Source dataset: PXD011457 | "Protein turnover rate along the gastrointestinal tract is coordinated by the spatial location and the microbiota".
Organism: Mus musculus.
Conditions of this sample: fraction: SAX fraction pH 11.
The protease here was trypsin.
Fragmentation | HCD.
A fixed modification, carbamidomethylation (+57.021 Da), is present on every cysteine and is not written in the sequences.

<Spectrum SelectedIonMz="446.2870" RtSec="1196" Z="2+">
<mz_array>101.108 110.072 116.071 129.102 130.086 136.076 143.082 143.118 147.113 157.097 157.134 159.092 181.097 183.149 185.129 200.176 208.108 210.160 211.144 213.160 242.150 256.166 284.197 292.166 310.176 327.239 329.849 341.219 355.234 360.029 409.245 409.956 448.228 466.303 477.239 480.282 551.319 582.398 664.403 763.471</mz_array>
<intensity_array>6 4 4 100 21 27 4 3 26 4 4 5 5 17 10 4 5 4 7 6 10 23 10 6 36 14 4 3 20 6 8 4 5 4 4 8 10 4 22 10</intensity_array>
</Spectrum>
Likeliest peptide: KVLAAVYK
Probability: 0.99
Modified residues: none
Chemical formula: C43H74N10O10
Theoretical neutral mass: 890.5589 Da
Error: +0.6 ppm
Bonds covered: 7 of 7
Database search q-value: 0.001
Residues the ladder does not order: none
Annotation:
- a(1), 101.108
- y(1)-H2O, 129.102
- y(1)-NH3, 130.086
- immonium Y, 136.076
- int(AA), 143.082
- y(1), 147.113
- int(LA-CO), 157.134
- int(LA), 185.129
- a(2), 200.176
- b(2)-H2O, 210.160
- b(2)-NH3, 211.144
- int(VL), 213.160
- int(AAV), 242.150
- int(LAA), 256.166
- int(VLA), 284.197
- y(2)-H2O, 292.166
- y(2), 310.176
- int(VLAA), 355.234
- y(3), 409.245
- b(5)-NH3, 466.303
- y(4), 480.282
- y(5), 551.319
- b(6), 582.398
- y(6), 664.403
- y(7), 763.471